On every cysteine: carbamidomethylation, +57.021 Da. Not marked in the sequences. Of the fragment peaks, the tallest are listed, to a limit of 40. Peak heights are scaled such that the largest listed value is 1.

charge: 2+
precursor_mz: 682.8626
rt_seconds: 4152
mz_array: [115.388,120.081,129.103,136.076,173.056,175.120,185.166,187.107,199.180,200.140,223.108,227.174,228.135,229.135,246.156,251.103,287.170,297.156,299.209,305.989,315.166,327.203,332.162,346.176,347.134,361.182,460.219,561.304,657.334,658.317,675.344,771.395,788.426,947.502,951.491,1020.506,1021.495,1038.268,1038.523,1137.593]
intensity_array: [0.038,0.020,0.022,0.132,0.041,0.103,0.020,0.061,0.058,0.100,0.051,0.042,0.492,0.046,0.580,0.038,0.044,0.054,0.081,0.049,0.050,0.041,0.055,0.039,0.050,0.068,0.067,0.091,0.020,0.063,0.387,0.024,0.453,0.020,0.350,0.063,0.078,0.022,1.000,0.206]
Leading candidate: GGIVSYLNTVDAR - very high
PTMs: none
Molecular formula: C59H97N17O20
Matched intensity: 88%
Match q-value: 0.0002
Protein's organism: Clostridioides difficile
Residues whose order the peaks leave open: G1-I3, T9-V10
Marked peaks: 136.076 -> immonium Y, 175.120 -> y1, 187.107 -> int(VS), 200.140 -> a3, 223.108 -> int(SY-CO), 228.135 -> b3, 246.156 -> y2, 251.103 -> int(SY), 297.156 -> int(NTV-H2O), 299.209 -> a4, 315.166 -> int(NTV), 327.203 -> b4, 361.182 -> y3, 561.304 -> y5, 657.334 -> y6-H2O, 658.317 -> y6-NH3, 675.344 -> y6, 771.395 -> y7-NH3, 788.426 -> y7, 951.491 -> y8, 1020.506 -> y9-H2O, 1021.495 -> y9-NH3, 1038.523 -> y9, 1137.593 -> y10

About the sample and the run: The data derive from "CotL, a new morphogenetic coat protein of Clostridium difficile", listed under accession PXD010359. The sample was obtained from Clostridioides difficile 630. Proteins were proteolysed with trypsin. Instrument: Q Exactive HF; fragmentation: HCD.